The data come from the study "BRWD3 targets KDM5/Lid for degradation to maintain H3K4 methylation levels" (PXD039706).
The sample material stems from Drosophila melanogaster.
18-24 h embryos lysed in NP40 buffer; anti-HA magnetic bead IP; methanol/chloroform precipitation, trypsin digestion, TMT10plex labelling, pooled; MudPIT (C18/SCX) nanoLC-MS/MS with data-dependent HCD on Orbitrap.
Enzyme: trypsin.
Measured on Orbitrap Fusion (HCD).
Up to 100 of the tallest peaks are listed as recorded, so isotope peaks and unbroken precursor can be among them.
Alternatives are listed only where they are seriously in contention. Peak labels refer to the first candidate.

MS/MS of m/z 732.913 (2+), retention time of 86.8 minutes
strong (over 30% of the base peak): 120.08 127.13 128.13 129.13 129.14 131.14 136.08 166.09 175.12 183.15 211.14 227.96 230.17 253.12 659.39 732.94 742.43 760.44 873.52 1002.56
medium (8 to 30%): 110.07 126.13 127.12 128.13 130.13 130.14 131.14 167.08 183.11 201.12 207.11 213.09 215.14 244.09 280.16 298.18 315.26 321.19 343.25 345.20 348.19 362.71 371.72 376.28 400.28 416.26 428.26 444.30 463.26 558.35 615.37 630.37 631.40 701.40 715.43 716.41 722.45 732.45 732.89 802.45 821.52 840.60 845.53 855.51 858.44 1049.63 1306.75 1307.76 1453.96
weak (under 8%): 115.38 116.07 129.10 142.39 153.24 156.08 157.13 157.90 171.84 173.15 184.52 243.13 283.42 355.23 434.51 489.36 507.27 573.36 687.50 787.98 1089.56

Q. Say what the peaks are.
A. 120.08: imm(F), 126.13: reporter ion, 127.12: reporter ion, 127.13: reporter ion, 128.13: reporter ion, 128.13: reporter ion, 129.13: reporter ion, 129.14: reporter ion, 130.13: reporter ion, 130.14: reporter ion, 131.14: reporter ion, 131.14: reporter ion, 166.09: y1, 230.17: tag ion, 253.12: y2, 280.16: int. PLS-H2O, 298.18: int. PLS, 315.26: a1, 343.25: b1, 348.19: y3-H2O, 444.30: b2, 463.26: y4, 558.35: b3, 631.40: a4, 659.39: b4, 732.45: a5, 742.43: b5-H2O, 760.44: b5, 845.53: a6, 855.51: b6-H2O, 873.52: b6, 1002.56: b7

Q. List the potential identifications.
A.
  [TMT6plex]-LTNTTIEPLSF (99%)